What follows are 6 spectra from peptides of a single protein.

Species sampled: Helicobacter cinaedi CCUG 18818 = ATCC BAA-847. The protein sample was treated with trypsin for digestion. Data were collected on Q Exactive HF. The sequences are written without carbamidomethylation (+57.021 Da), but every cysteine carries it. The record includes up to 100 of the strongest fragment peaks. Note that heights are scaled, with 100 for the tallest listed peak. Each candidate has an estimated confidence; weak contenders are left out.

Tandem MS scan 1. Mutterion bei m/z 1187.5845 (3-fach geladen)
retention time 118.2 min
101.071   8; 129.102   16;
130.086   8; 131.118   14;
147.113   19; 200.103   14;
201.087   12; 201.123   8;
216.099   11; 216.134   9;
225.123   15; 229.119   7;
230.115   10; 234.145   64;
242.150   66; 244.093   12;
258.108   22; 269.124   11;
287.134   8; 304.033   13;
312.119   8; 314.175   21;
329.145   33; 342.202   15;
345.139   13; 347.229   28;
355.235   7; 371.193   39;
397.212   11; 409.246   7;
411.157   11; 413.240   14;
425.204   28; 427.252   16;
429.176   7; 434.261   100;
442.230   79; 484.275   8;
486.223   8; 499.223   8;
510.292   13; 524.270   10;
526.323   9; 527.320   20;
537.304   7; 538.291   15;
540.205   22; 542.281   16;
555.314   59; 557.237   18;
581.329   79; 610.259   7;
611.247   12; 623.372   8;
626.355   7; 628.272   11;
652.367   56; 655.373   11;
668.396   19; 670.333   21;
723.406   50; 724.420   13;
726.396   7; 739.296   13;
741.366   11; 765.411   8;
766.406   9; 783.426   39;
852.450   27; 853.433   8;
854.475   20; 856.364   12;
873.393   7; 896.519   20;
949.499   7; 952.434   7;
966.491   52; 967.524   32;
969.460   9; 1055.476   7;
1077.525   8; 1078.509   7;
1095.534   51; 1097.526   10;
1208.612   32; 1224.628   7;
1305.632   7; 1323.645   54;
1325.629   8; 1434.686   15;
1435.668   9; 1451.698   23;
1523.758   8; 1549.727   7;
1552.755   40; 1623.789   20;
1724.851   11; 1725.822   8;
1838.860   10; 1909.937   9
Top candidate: LQEAILDLAQENNAQANTATQDLENEAAFSLSK
Posterior probability: 99%
Assigned peaks:
101.071 → immonium Q
129.102 → y1-18
130.086 → y1-17
147.113 → y1
200.103 → int. AQ
201.087 → int. EA
201.123 → int. SL
216.099 → int. NT
216.134 → y2-18
225.123 → b2-17
229.119 → int. LD
230.115 → int. TQ
234.145 → y2
242.150 → b2
244.093 → int. EN
258.108 → int. QE
269.124 → int. ANT-18
287.134 → int. ANT
329.145 → int. QEA
342.202 → int. ILD
345.139 → int. TQD
347.229 → y3
371.193 → b3
413.240 → int. AILD
425.204 → b4-17
427.252 → int. EAIL
429.176 → int. ENNA
434.261 → y4
442.230 → b4
486.223 → int. QDLE
527.320 → a5
537.304 → b5-18
538.291 → b5-17
555.314 → b5
581.329 → y5
652.367 → y6
668.396 → b6
723.406 → y7
765.411 → b7-18
766.406 → b7-17
783.426 → b7
852.450 → y8
896.519 → b8
966.491 → y9
1077.525 → y10-18
1078.509 → y10-17
1095.534 → y10
1208.612 → y11
1305.632 → y12-18
1323.645 → y12
1434.686 → y13-17
1451.698 → y13
1523.758 → b14
1552.755 → y14
1623.789 → y15
1724.851 → y16
1838.860 → y17

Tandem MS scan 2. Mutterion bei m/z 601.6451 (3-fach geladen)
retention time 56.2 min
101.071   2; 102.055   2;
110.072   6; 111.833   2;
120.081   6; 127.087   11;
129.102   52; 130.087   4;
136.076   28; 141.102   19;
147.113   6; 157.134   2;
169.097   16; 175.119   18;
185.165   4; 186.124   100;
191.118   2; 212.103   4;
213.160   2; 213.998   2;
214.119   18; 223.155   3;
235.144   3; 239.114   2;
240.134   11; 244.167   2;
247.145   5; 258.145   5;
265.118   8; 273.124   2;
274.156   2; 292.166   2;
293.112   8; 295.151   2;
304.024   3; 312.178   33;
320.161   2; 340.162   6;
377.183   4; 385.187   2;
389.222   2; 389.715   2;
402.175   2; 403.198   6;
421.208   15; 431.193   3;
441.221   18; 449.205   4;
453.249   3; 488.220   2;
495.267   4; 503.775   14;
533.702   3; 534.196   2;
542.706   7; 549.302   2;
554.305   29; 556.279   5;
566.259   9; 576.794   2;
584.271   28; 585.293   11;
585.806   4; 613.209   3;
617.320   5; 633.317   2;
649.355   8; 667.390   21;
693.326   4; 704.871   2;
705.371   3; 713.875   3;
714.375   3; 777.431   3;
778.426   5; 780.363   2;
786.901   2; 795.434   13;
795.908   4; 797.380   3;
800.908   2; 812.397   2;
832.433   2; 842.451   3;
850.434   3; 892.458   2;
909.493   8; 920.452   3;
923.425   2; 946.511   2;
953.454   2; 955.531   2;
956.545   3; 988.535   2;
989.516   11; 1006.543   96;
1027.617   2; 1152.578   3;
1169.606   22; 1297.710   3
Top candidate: NVYEKYPNQLIEHR
Posterior probability: 99%
Assigned peaks:
101.071 → immonium Q
102.055 → immonium E
110.072 → immonium H
136.076 → immonium Y
175.119 → y1
186.124 → a2
212.103 → int. PN
214.119 → b2
240.134 → int. EK-18
258.145 → int. EK
265.118 → int. YE-28
292.166 → int. KY
293.112 → int. YE
295.151 → y2-17
312.178 → y2
340.162 → int. PNQ
377.183 → b3
389.222 → y6-18^2
389.715 → y6-17^2
403.198 → int. YEK-18
421.208 → int. YEK
441.221 → y3
453.249 → int. PNQL
495.267 → y8-17^2
503.775 → y8^2
554.305 → y4
576.794 → y9-17^2
584.271 → int. YEKY
649.355 → y10^2
667.390 → y5
704.871 → y11-18^2
705.371 → y11-18^2 isotope
713.875 → y11^2
714.375 → y11^2 isotope
777.431 → y6-18
778.426 → y6-17
780.363 → b6-17
786.901 → y12-17^2
797.380 → b6
892.458 → y7-17
909.493 → y7
988.535 → y8-18
989.516 → y8-17
1006.543 → y8
1152.578 → y9-17
1169.606 → y9
1297.710 → y10

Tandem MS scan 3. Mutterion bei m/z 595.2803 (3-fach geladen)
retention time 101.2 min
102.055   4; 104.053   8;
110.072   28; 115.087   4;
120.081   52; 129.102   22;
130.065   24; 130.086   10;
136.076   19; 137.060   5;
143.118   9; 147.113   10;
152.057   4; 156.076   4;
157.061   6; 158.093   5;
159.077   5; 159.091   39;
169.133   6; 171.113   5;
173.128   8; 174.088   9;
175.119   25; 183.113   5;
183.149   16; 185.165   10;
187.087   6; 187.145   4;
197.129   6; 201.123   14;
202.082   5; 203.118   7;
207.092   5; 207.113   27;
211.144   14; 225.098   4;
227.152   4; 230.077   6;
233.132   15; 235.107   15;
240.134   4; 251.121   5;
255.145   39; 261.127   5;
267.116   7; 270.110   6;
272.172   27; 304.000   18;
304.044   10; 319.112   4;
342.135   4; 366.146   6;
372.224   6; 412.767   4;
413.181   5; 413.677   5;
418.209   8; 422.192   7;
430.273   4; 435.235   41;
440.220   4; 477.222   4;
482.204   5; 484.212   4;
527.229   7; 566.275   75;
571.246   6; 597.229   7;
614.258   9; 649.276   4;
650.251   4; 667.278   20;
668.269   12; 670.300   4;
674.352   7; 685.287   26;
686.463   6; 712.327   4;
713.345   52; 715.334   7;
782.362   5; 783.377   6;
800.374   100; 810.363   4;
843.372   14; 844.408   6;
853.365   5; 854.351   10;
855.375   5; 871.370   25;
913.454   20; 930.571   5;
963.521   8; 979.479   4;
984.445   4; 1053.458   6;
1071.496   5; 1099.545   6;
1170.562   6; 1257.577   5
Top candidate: NSSTHSAWLSFMYPR
Posterior probability: 99%
Assigned peaks:
104.053 → immonium M
110.072 → immonium H
120.081 → immonium F
136.076 → immonium Y
158.093 → y1-17
159.077 → int. SA
159.091 → immonium W
173.128 → int. LS-28
174.088 → a2
175.119 → y1
183.113 → int. LS-18
201.123 → int. LS
202.082 → b2
207.113 → int. SF-28
225.098 → int. HS
235.107 → int. SF
255.145 → y2-17
272.172 → y2
366.146 → int. SFM
418.209 → y3-17
435.235 → y3
484.212 → b9-17^2
527.229 → b5
566.275 → y4
597.229 → b6-17
614.258 → b6
667.278 → b7-18
668.269 → b7-17
685.287 → b7
713.345 → y5
782.362 → y6-18
783.377 → y13-17^2
800.374 → y6
843.372 → a8
853.365 → b8-18
854.351 → b8-17
871.370 → b8
913.454 → y7
984.445 → b9
1053.458 → b10-18
1071.496 → b10
1099.545 → y8
1170.562 → y9

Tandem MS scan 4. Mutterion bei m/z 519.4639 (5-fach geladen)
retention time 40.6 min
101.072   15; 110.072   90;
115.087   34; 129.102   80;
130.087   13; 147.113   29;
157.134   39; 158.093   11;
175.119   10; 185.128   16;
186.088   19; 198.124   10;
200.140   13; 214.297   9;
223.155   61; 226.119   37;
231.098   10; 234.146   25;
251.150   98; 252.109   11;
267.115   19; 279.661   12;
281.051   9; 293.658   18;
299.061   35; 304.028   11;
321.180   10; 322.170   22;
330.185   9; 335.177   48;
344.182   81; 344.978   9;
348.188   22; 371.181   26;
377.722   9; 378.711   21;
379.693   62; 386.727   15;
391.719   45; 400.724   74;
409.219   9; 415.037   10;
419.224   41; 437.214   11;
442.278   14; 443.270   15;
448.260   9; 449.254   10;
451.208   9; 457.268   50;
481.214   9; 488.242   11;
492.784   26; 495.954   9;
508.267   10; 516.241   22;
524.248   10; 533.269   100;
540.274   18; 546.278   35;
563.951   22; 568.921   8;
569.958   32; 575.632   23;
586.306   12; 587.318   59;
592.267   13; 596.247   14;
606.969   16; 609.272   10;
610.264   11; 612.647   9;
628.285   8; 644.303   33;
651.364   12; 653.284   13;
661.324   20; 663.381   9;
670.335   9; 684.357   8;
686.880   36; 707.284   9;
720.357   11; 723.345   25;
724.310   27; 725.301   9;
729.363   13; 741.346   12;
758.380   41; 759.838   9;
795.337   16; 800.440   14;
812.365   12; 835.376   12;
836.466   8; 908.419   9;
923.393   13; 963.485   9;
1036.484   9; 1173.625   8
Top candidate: HLPTHTLIAQDSAHNAQPQNANSK
Posterior probability: 99%
Assigned peaks:
101.072 → immonium Q
110.072 → immonium H
129.102 → y1-18
130.087 → y1-17
147.113 → y1
157.134 → int. IA-28
158.093 → int. NA-28
185.128 → int. IA
186.088 → int. NA
198.124 → int. QP-28
223.155 → a2
226.119 → int. QP
234.146 → y2
251.150 → b2
252.109 → int. HN
293.658 → b5^2
335.177 → b6-18^2
344.182 → b6^2
348.188 → y3
371.181 → y7-17^2
379.693 → y7^2
391.719 → b7-18^2
400.724 → b7^2
419.224 → y4
437.214 → int. PTHT
448.260 → b8-18^2
449.254 → b4
451.208 → int. HNAQ
457.268 → b8^2
492.784 → b9^2
508.267 → b14^3
516.241 → y5-17
533.269 → y5
546.278 → b15^3
569.958 → b16^3
586.306 → b5
612.647 → b17^3
644.303 → y6-17
661.324 → y6
663.381 → int. PTHTLI
684.357 → b13-18^2
741.346 → y14^2
758.380 → y7
800.440 → b7

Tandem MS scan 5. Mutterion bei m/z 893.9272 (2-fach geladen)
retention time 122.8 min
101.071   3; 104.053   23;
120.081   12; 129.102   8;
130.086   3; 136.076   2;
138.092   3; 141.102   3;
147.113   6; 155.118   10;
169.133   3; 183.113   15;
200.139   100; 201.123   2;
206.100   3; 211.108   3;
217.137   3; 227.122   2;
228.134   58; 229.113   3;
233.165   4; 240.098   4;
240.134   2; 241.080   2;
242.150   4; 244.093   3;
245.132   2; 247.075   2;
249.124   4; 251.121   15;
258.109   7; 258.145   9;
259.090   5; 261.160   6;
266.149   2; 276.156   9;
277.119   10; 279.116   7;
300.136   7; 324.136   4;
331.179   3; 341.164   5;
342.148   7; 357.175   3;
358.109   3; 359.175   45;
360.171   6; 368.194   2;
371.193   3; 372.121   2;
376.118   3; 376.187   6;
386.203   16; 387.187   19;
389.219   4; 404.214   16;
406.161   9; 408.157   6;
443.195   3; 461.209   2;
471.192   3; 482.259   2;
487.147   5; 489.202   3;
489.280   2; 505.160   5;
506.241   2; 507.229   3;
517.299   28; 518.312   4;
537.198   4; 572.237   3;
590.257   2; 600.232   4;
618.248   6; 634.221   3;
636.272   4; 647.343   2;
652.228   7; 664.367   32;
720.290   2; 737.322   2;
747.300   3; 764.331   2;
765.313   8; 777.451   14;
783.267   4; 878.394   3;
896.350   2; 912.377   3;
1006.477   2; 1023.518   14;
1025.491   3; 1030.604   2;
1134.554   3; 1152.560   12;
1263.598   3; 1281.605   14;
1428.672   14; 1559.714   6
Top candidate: NLMFEEMDIFLQEK
Posterior probability: 99%
Assigned peaks:
101.071 → immonium Q
104.053 → immonium M
120.081 → immonium F
129.102 → y1-18
130.086 → y1-17
147.113 → y1
200.139 → a2
211.108 → b2-17
217.137 → int. LM-28
228.134 → b2
233.165 → int. IF-28
240.098 → int. QE-18
241.080 → int. EE-18
242.150 → int. LQ
245.132 → int. LM
247.075 → int. MD
249.124 → int. FE-28
251.121 → int. MF-28
258.109 → int. QE
258.145 → y2-18
259.090 → int. EE
261.160 → int. IF
276.156 → y2
277.119 → int. FE
279.116 → int. MF
331.179 → a3
341.164 → b3-18
342.148 → b3-17
358.109 → int. EMD-18
359.175 → b3
371.193 → int. LQE
376.118 → int. EMD
376.187 → int. DIF
386.203 → y3-18
387.187 → y3-17
389.219 → int. FLQ
404.214 → y3
406.161 → int. FEE
408.157 → int. MFE
489.202 → int. EMDI
505.160 → int. EEMD
506.241 → b4
507.229 → int. MDIF
517.299 → y4
537.198 → int. MFEE
647.343 → y5-17
664.367 → y5
747.300 → b6-17
764.331 → b6
777.451 → y6
1023.518 → y8
1134.554 → y9-18
1152.560 → y9
1263.598 → y10-18
1281.605 → y10
1428.672 → y11
1559.714 → y12

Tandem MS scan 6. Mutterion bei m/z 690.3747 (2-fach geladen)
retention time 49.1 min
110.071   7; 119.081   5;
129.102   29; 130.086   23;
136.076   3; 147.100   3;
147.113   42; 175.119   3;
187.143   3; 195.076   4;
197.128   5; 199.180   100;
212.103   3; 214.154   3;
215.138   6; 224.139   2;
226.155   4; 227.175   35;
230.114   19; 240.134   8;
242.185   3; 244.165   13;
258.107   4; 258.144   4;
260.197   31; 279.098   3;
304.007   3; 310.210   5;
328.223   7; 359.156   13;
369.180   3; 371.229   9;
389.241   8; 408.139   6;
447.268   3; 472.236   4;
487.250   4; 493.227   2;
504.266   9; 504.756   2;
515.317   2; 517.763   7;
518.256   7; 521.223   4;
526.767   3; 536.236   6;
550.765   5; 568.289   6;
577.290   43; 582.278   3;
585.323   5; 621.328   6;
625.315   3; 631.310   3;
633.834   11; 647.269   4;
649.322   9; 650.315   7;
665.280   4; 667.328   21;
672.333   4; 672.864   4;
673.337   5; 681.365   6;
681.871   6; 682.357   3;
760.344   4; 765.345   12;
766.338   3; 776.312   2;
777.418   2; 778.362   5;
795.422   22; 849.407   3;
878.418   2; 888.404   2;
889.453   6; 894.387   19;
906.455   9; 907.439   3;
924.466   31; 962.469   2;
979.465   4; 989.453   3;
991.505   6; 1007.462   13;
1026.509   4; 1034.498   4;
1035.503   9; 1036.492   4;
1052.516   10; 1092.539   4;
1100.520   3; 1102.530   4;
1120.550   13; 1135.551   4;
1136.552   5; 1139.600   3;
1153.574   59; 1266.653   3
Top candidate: LITQEKYDEIK
Posterior probability: 99%
Assigned peaks:
129.102 → y1-18
130.086 → y1-17
136.076 → immonium Y
147.113 → y1
187.143 → int. IT-28
197.128 → int. IT-18
199.180 → a2
212.103 → int. TQ-18
215.138 → int. IT
227.175 → b2
230.114 → int. TQ
240.134 → int. EK-18
242.185 → y2-18
258.107 → int. QE
258.144 → int. EK
260.197 → y2
279.098 → int. YD
310.210 → b3-18
328.223 → b3
359.156 → int. TQE
371.229 → y3-18
389.241 → y3
408.139 → int. YDE
472.236 → int. ITQE
487.250 → b8-18^2
504.266 → y4
517.763 → y8-18^2
518.256 → y8-17^2
521.223 → int. YDEI
526.767 → y8^2
536.236 → int. EKYD
577.290 → y9^2
585.323 → b5
625.315 → y10-17^2
633.834 → y10^2
649.322 → y5-18
667.328 → y5
681.365 → precursor-18^2
681.871 → precursor-18^2 isotope
777.418 → y6-18
795.422 → y6
906.455 → y7-18
907.439 → y7-17
924.466 → y7
991.505 → b8
1035.503 → y8-17
1052.516 → y8
1102.530 → b9-18
1120.550 → b9
1135.551 → y9-18
1136.552 → y9-17
1153.574 → y9
1266.653 → y10

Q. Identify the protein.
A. site-specific DNA-methyltransferase (adenine-specific) (HCBAA847_1430, A0AAI8MMX6).

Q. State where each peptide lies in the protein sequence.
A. LQEAILDLAQENNAQANTATQDLENEAAFSLSK (27-59), HLPTHTLIAQDSAHNAQPQNANSK (77-100), NSSTHSAWLSFMYPR (173-187), NVYEKYPNQLIEHR (293-306), NLMFEEMDIFLQEK (307-320), LITQEKYDEIK (321-331).

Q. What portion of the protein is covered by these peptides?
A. Coverage: 111 of 623 residues, 18%.